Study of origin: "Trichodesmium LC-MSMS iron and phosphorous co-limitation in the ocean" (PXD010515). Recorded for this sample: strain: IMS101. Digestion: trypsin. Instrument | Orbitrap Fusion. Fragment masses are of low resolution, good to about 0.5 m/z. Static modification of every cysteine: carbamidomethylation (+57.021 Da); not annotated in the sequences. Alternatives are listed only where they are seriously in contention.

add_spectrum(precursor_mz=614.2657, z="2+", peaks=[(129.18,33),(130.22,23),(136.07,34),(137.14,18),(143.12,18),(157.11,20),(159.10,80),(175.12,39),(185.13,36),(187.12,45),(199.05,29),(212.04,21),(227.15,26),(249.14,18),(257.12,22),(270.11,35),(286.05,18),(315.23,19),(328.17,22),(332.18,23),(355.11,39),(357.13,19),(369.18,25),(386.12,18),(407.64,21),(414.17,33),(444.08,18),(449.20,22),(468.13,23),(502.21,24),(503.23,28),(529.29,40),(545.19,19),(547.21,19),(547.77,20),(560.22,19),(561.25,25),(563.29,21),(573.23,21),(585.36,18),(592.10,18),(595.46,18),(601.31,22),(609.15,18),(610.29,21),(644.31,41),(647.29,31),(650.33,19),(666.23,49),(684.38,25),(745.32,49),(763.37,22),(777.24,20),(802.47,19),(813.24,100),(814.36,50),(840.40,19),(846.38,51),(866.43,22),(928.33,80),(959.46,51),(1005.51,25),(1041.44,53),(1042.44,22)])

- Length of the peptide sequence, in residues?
  Length: 11 residues.

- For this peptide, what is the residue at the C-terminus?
  R, arginine.

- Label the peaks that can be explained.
  813.24,y(7)
159.10,a(2)
928.33,y(8)
1041.44,y(9)
814.36,y(7) isotope
666.23,y(6)
187.12,b(2)
175.12,y(1)
449.20,y(4)
1042.44,y(9) isotope
601.31,b(6)-H2O
157.11,y(1)-H2O
609.15,y(5)

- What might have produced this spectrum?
  SVLDFGCGCGR
Certainty: 99%

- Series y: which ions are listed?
  y1, y4, y5, y6, y7, y8 and y9.

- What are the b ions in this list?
  b2.

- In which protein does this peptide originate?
  Methyltransferase type 11 (Tery_1479, Q115Q6), residues 552 to 562.